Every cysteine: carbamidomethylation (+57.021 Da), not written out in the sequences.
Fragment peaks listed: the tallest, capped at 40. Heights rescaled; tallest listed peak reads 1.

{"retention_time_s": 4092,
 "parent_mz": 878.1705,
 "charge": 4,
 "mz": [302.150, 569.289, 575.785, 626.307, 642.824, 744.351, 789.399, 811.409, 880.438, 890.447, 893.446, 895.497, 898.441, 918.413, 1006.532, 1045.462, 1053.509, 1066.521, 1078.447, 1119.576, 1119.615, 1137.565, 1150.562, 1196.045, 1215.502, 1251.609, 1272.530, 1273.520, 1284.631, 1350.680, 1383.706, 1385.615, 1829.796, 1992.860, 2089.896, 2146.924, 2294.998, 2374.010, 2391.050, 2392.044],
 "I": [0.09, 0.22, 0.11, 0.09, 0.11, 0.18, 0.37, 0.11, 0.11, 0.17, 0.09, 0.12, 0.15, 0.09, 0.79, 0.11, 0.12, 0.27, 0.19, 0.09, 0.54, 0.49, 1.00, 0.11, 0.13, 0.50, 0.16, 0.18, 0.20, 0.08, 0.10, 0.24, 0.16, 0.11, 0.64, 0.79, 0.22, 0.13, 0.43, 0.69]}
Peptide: INVIHTAEQLPFGPYCNGILGHCSSPEVEDR, 90%
Modifications: only the fixed ones; Molecular formula: C152H233N43O49S2; Theoretical neutral mass: 3508.6504 Da; Precursor error: +0.7 ppm; Bond coverage: 12 of 30; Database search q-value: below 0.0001; From protein: Uncharacterized protein (SMACR_07132, A0A8S8ZXZ3); Residues: 195-225; Species: Sordaria macrospora
Explained peaks:
mz,ion
744.351,y6
918.413,y8
1078.447,y9
1215.502,y10
1272.530,y11
1385.615,y12
1829.796,y16
1992.860,y17
2089.896,y18
1045.462,y18²⁺
2146.924,y19
2391.050,y21
1196.045,y21²⁺
1006.532,b9
1119.615,b10
1119.576,b20²⁺
811.409,b22³⁺
2374.010,y21-NH3
302.150,int. PFG
2392.044,y21 M+1
Likely interfering peptide: GFAHPTTVSPAAFVTPYTPLSTDEK/3 at m/z 878.77, with y7 789.399, y8 890.447, b9 898.441, y9 1053.509, b12 1137.565, y10 1150.562, y11 1251.609, b13 1284.631, y12 1350.680, b14 1383.706

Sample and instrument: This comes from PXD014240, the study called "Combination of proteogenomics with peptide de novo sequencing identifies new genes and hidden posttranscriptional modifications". The sample analysed here came from Sordaria macrospora. Sample details: strain: R19027 (wild type); genotype: wild type; genome: PRJNA391581; material: mycelium; time: 7 days; medium: BMM liquid medium; method: trypsin digestion, pH 8. Peptides were produced with trypsin as the protease.